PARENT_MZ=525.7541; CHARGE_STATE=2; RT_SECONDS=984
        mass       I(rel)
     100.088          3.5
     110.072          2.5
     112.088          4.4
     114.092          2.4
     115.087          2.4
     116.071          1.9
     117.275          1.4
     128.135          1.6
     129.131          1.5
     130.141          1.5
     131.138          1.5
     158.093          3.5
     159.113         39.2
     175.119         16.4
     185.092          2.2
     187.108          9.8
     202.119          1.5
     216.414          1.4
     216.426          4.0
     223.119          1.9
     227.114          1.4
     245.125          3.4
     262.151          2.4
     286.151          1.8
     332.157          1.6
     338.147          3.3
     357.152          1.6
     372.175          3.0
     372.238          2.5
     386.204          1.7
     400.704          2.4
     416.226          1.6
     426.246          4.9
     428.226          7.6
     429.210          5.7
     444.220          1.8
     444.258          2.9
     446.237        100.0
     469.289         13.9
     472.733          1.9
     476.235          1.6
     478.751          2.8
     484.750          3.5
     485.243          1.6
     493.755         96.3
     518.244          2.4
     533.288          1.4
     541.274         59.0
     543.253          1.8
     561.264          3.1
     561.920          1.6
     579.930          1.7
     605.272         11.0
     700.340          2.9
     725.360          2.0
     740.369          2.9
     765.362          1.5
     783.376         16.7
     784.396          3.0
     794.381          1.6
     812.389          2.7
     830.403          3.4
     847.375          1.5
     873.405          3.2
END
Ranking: {"SVM[Oxidation]RDPSSR": 0.99}
Modified residues: oxidation on M3 | Molecular formula: C40H71N15O16S | Calculated monoisotopic mass: 1049.4924 Da | Precursor error: +1.2 ppm | Bond coverage: 5 of 8 | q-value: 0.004 | From protein: DNA replication licensing factor MCM5 (MCM5, P33992) | Position in protein: 417-425 | Species: Homo sapiens | Neutral mass: 1049.494 Da | Residues the ladder does not order: S1-V2, M3-R4, P6-S7
Labelled peaks: y1 = 175.12, y2 = 262.15, y4 = 446.24, y5 = 561.26, b2 = 187.11, b5 = 605.27, y1-17 = 158.09, y2-17 = 245.13, y3-17 = 332.16, y4-18 = 428.23, y4-17 = 429.21, y5-18 = 543.25, y6-17 = 700.34, y7-17 = 847.38, b4-64 = 426.25, b5-64 = 541.27, b7-64 = 725.36, b8-64 = 812.39, a2 = 159.11, precursor-64^2 = 493.76, internal-PS = 185.09, internal-VM[Oxidation]RD = 518.24, imm. R-17 = 112.09

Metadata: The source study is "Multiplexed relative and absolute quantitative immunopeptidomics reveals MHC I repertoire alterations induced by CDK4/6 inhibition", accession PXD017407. The sample was obtained from Homo sapiens. The peptides were measured without protease digestion. The measurements used Q Exactive HF as the mass spectrometer and HCD for fragmentation.